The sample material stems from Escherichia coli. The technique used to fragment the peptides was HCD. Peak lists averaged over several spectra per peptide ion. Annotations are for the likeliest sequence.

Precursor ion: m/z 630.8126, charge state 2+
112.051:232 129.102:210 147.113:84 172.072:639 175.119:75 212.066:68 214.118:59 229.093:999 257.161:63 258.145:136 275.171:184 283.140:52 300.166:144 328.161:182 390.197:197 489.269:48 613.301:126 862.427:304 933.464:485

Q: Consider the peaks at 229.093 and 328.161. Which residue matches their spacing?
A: The separation is 99.068, consistent with valine (V) at residue mass 99.068.

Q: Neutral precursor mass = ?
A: From (m/z − 1.00728) × 2 we get 1259.611 Da.

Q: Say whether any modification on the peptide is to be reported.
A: Yes. To report: deamidation on N11.

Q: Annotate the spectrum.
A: 147.113 is y1 +K; 275.171 is y2 +Q; 390.197 is y3 +N(+0.98); 489.269 is y4 +V; 862.427 is y8; 933.464 is y9 +A; 172.072 is b2 +NG; 229.093 is b3 +G; 328.161 is b4 +V; 129.102 is y1-H2O; 257.161 is y2-H2O; 258.145 is y2-NH3; 212.066 is b3-NH3; 300.166 is a4; 214.118 is int GGV

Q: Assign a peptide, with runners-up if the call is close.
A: NGGVAGNTTVN(+0.98)QK
Chance of being right: 99%
Could also be: none close

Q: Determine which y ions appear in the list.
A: y1, y2, y3, y4, y8 and y9.

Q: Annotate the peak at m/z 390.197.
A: The signal at m/z 390.197 is annotated y3: the last 3 residues (NQK), charge 1+.

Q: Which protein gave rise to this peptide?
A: Antigen 43 (flu, P39180), residues 280 to 292.

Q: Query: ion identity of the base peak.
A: The m/z 229.093 peak is b3, meaning the first 3 residues (NGG), charge 1+.